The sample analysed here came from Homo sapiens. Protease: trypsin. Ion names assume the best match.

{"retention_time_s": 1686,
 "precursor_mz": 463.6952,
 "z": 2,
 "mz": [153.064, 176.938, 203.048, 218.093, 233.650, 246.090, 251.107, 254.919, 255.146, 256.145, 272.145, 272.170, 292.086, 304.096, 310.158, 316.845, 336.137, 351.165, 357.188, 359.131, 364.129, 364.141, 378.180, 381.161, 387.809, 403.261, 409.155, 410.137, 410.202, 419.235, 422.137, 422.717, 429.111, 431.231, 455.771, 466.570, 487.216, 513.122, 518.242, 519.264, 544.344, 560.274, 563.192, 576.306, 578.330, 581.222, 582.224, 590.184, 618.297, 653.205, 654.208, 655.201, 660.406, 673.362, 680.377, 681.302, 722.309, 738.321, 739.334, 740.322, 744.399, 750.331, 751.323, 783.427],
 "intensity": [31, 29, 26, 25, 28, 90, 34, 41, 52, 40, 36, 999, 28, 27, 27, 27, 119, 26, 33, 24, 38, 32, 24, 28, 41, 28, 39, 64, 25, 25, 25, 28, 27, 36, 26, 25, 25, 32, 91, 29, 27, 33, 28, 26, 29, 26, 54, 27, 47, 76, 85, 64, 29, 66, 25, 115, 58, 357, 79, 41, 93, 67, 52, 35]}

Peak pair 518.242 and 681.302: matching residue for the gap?
The step is 163.060; tyrosine (Y) has residue mass 163.063 and matches it.

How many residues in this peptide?
7 amino acid residues.

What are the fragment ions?
272.170 [y2], 518.242 [y4], 681.302 [y5], 738.321 [y6], 246.090 [b2], 409.155 [b3], 255.146 [y2-NH3], 251.107 [y4-NH3 2+], 218.093 [a2], 381.161 [a3], 410.137 [int YMD]

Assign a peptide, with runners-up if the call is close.
(+57.02)-MGYMDPR 0.85; alternatively M(+57.02)GYMDPR 0.05
Too few site-determining ions to place the modification firmly.

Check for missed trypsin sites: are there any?
Zero.

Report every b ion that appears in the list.
b2 and b3.

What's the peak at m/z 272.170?
It is y2 at m/z 272.170: the last 2 residues (PR), charge 1+.